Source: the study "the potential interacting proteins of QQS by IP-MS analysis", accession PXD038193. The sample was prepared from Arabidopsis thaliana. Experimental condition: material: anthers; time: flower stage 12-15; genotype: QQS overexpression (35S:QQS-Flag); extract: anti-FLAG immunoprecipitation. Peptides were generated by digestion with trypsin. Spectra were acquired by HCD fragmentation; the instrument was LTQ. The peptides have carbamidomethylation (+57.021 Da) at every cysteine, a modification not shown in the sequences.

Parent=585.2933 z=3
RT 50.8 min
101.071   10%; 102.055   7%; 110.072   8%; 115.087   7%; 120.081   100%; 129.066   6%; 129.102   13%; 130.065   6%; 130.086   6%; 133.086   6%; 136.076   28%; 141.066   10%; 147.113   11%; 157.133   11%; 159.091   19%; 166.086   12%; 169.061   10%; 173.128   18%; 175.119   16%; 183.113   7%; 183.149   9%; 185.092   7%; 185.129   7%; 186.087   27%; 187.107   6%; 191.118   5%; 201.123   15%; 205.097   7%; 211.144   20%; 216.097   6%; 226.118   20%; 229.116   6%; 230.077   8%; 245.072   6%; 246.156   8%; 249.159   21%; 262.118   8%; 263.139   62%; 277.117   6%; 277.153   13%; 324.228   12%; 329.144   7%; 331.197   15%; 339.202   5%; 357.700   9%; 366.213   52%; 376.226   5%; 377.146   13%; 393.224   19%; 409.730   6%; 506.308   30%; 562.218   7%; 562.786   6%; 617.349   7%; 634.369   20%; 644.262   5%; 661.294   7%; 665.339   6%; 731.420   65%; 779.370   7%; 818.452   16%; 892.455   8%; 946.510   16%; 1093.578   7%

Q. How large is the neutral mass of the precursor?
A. Using (m/z − 1.00728) × 3, the mass is 1752.858 Da.

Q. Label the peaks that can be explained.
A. {"y1": 175.119, "y2": 246.156, "y3": 393.224, "y4": 506.308, "y5": 634.369, "y6": 731.420, "y6^2+": 366.213, "y7": 818.452, "y7^2+": 409.730, "y9": 946.510, "y10": 1093.578, "b2": 186.087, "b6": 661.294, "y6-NH3^2+": 357.700, "b2-NH3": 169.061, "b6-NH3": 644.262, "int. GA": 129.066, "int. SP": 185.092, "int. FG": 205.097, "int. GAS": 216.097, "int. PQ": 226.118, "int. ND": 230.077, "int. NF": 262.118, "int. NDV": 329.144, "int. PQL": 339.202, "int. FND": 377.146, "Q immonium": 101.071, "F immonium": 120.081}

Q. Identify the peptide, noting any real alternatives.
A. ANFNDVFGASPQLFAR
Assignment confidence: 99%
Runners-up: none close

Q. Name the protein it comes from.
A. Galactokinase (GAL1, Q9SEE5), residues 37 to 52; it is shared, with other genes numbering 2.